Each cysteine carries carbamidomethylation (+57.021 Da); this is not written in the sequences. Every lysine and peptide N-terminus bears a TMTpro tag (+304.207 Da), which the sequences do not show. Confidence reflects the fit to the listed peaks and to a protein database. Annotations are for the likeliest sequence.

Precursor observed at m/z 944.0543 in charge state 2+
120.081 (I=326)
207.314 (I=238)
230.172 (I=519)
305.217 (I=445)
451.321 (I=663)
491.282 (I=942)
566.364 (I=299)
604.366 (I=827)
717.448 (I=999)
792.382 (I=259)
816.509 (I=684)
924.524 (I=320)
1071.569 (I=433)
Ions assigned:
451.321: y1 +K
924.524: y6
1071.569: y7 +F
491.282: b2 +GE
604.366: b3 +L
717.448: b4 +I
816.509: b5 +V
120.081: immonium F
305.217: tag ion
Match: GELIVFGGLMDK [high]
Molecular formula: C74[13C]14H145N15[15N]4O23S | Monoisotopic mass: 1886.0833 Da | Intensity explained: 81% | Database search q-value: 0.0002 | Protein: F-box only protein 42 (Fbxo42, Q6PDJ6) | Position in protein: 686-697 | Organism: Mus musculus | Neutral mass: 1886.094 Da

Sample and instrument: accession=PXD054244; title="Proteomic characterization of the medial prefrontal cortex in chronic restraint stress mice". This sample is of Mus musculus origin. Experimental condition: material: medial prefrontal cortex. Proteolytic enzyme: trypsin. The peptides were measured on Orbitrap Fusion Lumos.